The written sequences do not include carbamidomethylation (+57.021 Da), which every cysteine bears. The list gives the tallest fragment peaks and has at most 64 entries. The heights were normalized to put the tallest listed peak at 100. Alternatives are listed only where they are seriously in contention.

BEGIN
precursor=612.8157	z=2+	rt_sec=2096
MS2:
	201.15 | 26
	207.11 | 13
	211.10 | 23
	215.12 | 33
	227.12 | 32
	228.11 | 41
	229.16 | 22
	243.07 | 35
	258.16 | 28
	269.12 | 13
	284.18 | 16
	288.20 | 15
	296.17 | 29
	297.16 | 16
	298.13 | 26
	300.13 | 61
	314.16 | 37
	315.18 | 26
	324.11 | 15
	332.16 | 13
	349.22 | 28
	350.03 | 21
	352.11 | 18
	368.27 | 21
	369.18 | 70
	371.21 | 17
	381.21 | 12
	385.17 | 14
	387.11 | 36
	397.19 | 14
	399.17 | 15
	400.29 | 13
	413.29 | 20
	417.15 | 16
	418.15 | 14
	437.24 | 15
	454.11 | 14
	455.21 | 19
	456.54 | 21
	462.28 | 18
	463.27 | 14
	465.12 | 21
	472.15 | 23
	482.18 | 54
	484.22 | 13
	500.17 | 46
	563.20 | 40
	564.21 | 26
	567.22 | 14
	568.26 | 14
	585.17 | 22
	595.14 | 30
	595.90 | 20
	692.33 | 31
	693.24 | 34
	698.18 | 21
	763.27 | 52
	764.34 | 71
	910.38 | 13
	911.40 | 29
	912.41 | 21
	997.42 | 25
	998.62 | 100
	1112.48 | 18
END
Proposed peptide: LNSFAETLSSR
Match confidence: 99%
Error: +1.8 ppm
Explained intensity: 18%
Cleavages seen: 6 of 10
From protein: Uncharacterized protein (zpcQ, S5DTN8)
Species: Bacillus subtilis
Order not shown by the fragments: L1-N2, T7-L8, S9-R11
Annotated peaks:
211.10 → b2-NH3
228.11 → b2
298.13 → b3-NH3
332.16 → y3-NH3
349.22 → y3
462.28 → y4 or b4
563.20 → y5
692.33 → y6
763.27 → y7
910.38 → y8
997.42 → y9

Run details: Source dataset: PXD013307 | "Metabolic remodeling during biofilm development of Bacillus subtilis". The analysed material came from Bacillus subtilis subsp. subtilis NCIB 3610 = ATCC 6051 = DSM 10. Sample details: strain: NCIB 3610; material: pellicle biofilm cells; time: 32 h. Proteolysis: trypsin. Fragmentation method: HCD. Fragment masses are of low resolution, good to about 0.5 m/z.